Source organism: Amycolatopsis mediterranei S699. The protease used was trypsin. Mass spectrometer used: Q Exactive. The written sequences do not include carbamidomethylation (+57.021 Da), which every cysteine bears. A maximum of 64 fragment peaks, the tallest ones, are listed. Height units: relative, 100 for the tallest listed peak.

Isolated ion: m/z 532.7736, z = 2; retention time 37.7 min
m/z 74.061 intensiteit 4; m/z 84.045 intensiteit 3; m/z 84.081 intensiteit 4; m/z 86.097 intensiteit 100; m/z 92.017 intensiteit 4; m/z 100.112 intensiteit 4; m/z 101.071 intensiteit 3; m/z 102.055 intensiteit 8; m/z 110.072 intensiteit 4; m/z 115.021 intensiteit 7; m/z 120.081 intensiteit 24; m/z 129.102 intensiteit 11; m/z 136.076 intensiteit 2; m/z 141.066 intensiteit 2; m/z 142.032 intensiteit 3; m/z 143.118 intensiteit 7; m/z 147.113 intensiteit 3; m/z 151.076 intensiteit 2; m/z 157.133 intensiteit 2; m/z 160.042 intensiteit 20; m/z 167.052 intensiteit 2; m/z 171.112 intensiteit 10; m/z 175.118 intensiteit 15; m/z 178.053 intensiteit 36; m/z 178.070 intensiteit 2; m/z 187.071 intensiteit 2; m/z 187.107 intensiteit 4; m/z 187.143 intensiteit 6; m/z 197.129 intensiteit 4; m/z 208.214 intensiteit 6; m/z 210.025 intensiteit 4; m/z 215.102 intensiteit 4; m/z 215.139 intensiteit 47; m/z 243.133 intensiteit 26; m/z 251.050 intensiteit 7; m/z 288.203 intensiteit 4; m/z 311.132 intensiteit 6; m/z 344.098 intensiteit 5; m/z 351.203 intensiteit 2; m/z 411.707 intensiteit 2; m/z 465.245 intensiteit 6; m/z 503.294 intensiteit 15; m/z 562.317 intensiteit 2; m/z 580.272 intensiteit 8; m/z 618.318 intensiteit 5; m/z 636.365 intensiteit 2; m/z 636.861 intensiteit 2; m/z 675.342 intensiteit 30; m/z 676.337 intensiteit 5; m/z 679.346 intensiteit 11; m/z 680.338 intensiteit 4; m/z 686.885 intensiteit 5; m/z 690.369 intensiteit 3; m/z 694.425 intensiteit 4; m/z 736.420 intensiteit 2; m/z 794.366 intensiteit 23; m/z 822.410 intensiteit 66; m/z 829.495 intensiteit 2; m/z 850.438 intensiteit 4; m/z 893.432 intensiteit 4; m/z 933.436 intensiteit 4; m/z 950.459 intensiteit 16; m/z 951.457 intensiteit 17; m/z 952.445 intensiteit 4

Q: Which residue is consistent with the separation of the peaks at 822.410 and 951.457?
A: The difference is 129.047, which corresponds to glutamate (E), residue mass 129.043.

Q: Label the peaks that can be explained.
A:
y_1 +R: 175.118
y_2 +L: 288.203
y_4 +NT: 503.294
y_5 +D: 618.318
y_6 +G: 675.342
y_7 +F: 822.410
y_7^2: 411.707
y_8 +E: 951.457
b_2 +LE: 243.133
y_8-H2O: 933.436
a_2: 215.139
immonium T: 74.061
immonium E-H2O: 84.045
immonium L/I: 86.097
immonium E: 102.055
immonium F: 120.081

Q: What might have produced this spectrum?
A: LEFGDNTLR
Confidence in the match: 0.99
Probably co-isolated: LGVDVDNGFK (2+), giving y_1 147.113, b_2 171.112, y_3 351.203, y_4 465.245, y_5 580.272, y_7 794.366, y_8 893.432, y_9 950.459